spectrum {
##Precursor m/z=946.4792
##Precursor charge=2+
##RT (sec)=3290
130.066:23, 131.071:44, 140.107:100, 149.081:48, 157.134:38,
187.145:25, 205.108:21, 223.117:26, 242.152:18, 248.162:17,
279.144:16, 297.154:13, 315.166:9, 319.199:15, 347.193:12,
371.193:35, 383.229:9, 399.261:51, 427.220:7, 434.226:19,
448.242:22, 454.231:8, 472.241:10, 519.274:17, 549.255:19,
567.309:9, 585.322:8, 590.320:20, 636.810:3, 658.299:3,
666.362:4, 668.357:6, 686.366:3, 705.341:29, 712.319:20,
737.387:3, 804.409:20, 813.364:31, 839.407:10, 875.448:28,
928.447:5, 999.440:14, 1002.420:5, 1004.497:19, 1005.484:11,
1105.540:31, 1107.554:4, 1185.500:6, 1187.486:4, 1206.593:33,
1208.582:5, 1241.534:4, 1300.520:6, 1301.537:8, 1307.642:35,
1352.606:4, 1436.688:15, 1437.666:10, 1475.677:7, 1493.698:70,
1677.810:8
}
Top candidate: TLK(+56.03)GETTTEAVDAATAEK - 0.90
Mods: propionylation on K3
Molecular formula: C79H134N20O33
Theoretical neutral mass: 1890.9422 Da
Error: +0.9 ppm
Matched intensity: 49%
Cleavages seen: 14 of 17
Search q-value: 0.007
From protein: Immunoglobulin G-binding protein G (spg, P06654)
Species: Streptococcus sp.
Measured neutral mass: 1890.944 Da
Stretches of unproven order: T1-L2, A16-K18
Marked peaks:
  187.145 a(2)
  242.152 K(+56.03)G internal
  315.166 AATA internal
  347.193 y(3)
  371.193 K(+56.03)GE internal
  399.261 b(3)
  448.242 y(4)
  472.241 K(+56.03)GET internal
  519.274 y(5)
  567.309 b(5)-H2O
  585.322 b(5)
  590.320 y(6)
  668.357 b(6)-H2O
  686.366 b(6)
  705.341 y(7)
  804.409 y(8)
  839.407 y(16)++
  875.448 y(9)
  1004.497 y(10)
  1105.540 y(11)
  1206.593 y(12)
  1307.642 y(13)
  1436.688 y(14)
  1475.677 y(15)-H2O
  1493.698 y(15)
  1677.810 y(16)

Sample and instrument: The analysed material came from Plasmodium falciparum 3D7. The sample: strain: 3D7. Protease for the digest: trypsin. Tandem mass spectra were obtained on Q Exactive HF-X by means of HCD fragmentation.